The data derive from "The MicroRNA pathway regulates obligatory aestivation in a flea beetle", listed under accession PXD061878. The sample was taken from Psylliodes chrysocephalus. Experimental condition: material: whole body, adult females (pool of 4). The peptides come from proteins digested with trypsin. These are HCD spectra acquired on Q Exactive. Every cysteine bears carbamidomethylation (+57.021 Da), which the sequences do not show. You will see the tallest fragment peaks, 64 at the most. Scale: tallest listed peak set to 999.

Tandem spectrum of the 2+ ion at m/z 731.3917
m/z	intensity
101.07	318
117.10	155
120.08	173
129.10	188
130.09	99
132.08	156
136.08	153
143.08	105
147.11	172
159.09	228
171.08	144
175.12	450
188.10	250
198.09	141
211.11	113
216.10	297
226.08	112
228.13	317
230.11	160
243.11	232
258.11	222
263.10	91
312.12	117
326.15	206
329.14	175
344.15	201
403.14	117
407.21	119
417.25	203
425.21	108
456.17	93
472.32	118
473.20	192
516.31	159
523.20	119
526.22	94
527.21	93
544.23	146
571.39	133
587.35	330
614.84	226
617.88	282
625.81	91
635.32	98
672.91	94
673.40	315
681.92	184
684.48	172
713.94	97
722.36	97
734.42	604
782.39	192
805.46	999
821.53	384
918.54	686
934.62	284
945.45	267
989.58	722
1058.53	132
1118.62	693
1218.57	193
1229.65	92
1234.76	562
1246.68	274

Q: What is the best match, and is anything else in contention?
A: NTQEALAFAVLQ(+0.98)R 98%

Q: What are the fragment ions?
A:
- 175.12: y1 +R
- 417.25: y3 +LQ(+0.98)
- 516.31: y4 +V
- 587.35: y5 +A
- 734.42: y6 +F
- 805.46: y7 +A
- 918.54: y8 +L
- 989.58: y9 +A
- 1118.62: y10 +E
- 1246.68: y11 +Q
- 216.10: b2 +NT
- 344.15: b3 +Q
- 473.20: b4 +E
- 544.23: b5 +A
- 1229.65: y11-NH3
- 614.84: y11-H2O²⁺
- 198.09: b2-H2O
- 326.15: b3-H2O
- 456.17: b4-NH3
- 526.22: b5-H2O
- 527.21: b5-NH3
- 188.10: a2
- 230.11: int TQ
- 258.11: int QE
- 329.14: int QEA
- 101.07: imm. Q
- 120.08: imm. F

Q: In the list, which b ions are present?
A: b2, b3, b4 and b5.

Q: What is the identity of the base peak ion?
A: m/z 805.46: y7, the last 7 residues (AFAVLQR), charge 1+.

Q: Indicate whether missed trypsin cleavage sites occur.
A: No missed sites.